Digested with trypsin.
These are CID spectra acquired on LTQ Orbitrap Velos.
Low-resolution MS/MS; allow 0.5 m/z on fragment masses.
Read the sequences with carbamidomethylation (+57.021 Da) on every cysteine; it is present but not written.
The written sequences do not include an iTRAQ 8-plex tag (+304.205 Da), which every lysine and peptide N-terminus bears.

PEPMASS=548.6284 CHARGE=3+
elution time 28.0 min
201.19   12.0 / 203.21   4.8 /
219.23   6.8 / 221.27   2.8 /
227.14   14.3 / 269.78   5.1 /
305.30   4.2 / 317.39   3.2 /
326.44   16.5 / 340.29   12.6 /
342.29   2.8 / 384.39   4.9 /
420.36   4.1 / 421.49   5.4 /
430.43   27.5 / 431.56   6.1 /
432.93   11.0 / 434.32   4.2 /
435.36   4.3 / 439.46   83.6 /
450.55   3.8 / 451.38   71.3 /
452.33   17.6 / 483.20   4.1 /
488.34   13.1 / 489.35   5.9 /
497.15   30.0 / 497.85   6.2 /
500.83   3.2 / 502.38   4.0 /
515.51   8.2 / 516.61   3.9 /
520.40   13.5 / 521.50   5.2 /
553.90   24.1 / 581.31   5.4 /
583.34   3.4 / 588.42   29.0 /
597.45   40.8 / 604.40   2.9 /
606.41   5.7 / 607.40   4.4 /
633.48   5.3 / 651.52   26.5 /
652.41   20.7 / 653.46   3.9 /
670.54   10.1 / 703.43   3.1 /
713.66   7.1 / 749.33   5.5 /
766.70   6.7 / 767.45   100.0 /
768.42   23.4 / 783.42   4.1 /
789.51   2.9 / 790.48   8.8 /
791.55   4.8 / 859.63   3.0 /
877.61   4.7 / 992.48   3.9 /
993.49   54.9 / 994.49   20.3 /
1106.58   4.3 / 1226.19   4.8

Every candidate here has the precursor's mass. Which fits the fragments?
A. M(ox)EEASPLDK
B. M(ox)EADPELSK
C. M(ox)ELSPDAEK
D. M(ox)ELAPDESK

Select B (M(ox)EADPELSK). Matching the b and y ions to the spectrum gives 4 for A, 13 for B, 7 for C and 5 for D.

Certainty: firm
What each peak is: 269.78 -> y2++ | 326.44 -> y3++ | 384.39 -> b4++ | 430.43 -> y5-H2O++ | 432.93 -> b5++ | 434.32 -> y1-NH3+ | 439.46 -> y5++ | 451.38 -> y1+ | 497.15 -> y6++ or b6++ | 520.40 -> y2-H2O+ | 521.50 -> y2-H2O+ 13C | 553.90 -> b7++ | 581.31 -> b2+ | 633.48 -> y3-H2O+ | 651.52 -> y3+ | 767.45 -> b4+ | 768.42 -> b4+ 13C | 859.63 -> y5-H2O+ | 877.61 -> y5+ | 992.48 -> y6+ | 993.49 -> b6+ | 994.49 -> b6+ 13C | 1106.58 -> b7+